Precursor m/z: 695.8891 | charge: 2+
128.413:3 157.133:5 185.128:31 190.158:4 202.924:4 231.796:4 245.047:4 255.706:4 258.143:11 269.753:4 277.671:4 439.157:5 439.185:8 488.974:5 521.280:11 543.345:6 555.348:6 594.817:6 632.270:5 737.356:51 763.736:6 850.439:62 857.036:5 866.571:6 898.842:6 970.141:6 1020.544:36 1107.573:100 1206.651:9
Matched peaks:
y(4)	521.280
y(6)	737.356
y(7)	850.439
y(9)	1020.544
y(10)	1107.573
y(11)	1206.651
b(2)	185.128
y(11)-H2O++	594.817
a(2)	157.133
int(AVS)	258.143
Candidate: LAVSGLLTDQAFR
Estimated confidence: confident, 99%
Other contenders: none
Modifications: none | Theoretical neutral mass: 1389.7616 Da | Error: +1.5 ppm | Share of listed intensity explained: 77%

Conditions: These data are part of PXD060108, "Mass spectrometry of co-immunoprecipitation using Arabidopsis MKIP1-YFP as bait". Species of origin: Arabidopsis thaliana. Experimental condition: strain: Col-0; extract: anti-YFP co-immunoprecipitate. The protease used was trypsin. Instrument = Q Exactive. Peaks come from MaxQuant's processed lists, in which most multiply charged fragments are given as 1+.